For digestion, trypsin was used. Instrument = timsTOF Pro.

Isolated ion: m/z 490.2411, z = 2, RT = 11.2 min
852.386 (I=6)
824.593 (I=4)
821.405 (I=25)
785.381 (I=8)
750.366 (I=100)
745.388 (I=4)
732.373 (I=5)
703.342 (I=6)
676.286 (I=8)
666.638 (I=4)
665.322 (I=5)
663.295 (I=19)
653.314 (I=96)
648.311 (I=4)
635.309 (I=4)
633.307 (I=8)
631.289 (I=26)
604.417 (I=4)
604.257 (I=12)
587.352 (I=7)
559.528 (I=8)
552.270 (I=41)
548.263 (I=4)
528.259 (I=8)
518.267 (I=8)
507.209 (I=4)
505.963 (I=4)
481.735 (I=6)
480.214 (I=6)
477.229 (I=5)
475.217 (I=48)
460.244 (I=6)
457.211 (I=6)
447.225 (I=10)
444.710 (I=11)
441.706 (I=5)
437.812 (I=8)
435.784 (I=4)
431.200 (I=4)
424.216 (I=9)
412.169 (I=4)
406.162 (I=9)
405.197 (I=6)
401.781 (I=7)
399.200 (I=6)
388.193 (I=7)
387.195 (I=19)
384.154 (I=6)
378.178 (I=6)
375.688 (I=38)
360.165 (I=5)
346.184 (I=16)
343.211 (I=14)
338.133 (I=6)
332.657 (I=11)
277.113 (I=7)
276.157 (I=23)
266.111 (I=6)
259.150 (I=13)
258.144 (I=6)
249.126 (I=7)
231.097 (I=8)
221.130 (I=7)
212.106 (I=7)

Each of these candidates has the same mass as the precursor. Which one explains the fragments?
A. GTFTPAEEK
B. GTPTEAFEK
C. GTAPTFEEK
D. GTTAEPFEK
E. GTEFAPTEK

Answer: C, GTAPTFEEK. Matched b and y ions stand at 3 for A, 2 for B, 7 for C, 2 for D and 2 for E.

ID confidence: 99%
Assigned peaks: 750.366 is y6, 653.314 is y5, 475.217 is int PTFE, 552.270 is y4, 375.688 is y6(2+), 821.405 is y7, 276.157 is y2, 406.162 is int FEE, 249.126 is int TF, 212.106 is b3-H2O, 221.130 is int TF-CO, 258.144 is y2-H2O, 481.735 is prec-NH3(2+), 405.197 is y3, 635.309 is y5-H2O, 507.209 is int TFEE